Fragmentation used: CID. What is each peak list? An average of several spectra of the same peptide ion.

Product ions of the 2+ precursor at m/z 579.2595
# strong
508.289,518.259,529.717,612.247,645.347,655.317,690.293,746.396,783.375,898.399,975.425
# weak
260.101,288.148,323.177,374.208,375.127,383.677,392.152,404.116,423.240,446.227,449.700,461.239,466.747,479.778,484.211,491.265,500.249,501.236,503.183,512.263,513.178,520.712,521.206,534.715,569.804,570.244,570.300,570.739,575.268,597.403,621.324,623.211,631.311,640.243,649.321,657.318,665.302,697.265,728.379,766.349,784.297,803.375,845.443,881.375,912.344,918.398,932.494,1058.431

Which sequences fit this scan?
{"VC[Carbamidomethyl]DQHGSQAR": "very high, 99%"}

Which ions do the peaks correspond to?
y5	518.259
y9++	529.717
y6	655.317
y8	898.399
y7	783.375
a5	612.247
y8++	449.700
b5	640.243
precursor-NH3++	570.739
y4	461.239
y7-NH3	766.349
y9-NH3++	521.206
b3	375.127
y8-NH3	881.375
y7-NH3++	383.677
y9	1058.431
y3	374.208
y9-H2O++	520.712
internal C[Carbamidomethyl]DQ	404.116
b4	503.183
precursor-H2O++	570.244
y5-NH3	501.236
b6	697.265
b2	260.101
b7	784.297
b8	912.344
y5-H2O	500.249
b5-NH3	623.211

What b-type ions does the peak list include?
b2, b3, b4, b5, b6, b7 and b8.